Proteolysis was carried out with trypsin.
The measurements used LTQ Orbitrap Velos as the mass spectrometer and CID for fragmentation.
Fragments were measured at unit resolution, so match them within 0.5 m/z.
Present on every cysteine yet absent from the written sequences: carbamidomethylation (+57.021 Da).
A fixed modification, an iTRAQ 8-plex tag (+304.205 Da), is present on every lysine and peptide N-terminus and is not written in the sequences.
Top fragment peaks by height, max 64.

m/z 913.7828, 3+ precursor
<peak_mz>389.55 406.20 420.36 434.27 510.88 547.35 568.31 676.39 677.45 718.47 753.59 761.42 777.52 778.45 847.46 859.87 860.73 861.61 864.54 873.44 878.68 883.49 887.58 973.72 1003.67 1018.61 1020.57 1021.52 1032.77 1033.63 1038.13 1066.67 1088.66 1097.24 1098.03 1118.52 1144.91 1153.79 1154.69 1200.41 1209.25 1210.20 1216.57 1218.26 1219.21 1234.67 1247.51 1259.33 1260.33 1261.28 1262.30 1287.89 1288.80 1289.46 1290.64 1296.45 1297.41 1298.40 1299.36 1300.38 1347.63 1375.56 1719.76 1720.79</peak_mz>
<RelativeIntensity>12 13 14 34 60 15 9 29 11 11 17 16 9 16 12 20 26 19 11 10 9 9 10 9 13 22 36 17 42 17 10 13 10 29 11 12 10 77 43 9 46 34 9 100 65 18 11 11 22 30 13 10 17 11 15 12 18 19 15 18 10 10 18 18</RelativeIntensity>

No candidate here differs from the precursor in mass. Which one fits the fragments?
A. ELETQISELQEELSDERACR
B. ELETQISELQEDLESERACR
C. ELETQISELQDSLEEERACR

ELETQISELQEDLESERACR (B).

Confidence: confident, 99%
Peak assignments: 1153.79 (y19++); 510.88 (y8++); 1032.77 (y17++); 1020.57 (y8+); 434.27 (b1+); 1097.24 (y18++); 676.39 (b3+); 860.73 (b12++); 1018.61 (b6+); 1720.79 (b12+ isotope); 1234.67 (b8+); 1719.76 (b12+); 753.59 (y12++); 1021.52 (y8+ isotope); 778.45 (y6+); 547.35 (b2+); 406.20 (y3+); 1118.52 (y9-NH3+); 1247.51 (y10-NH3+); 677.45 (b3+ isotope); 887.58 (b5-H2O+); 1347.63 (b9+); 1375.56 (y11-NH3+); 777.52 (b4+); 1216.57 (b8-H2O+); 568.31 (y9++)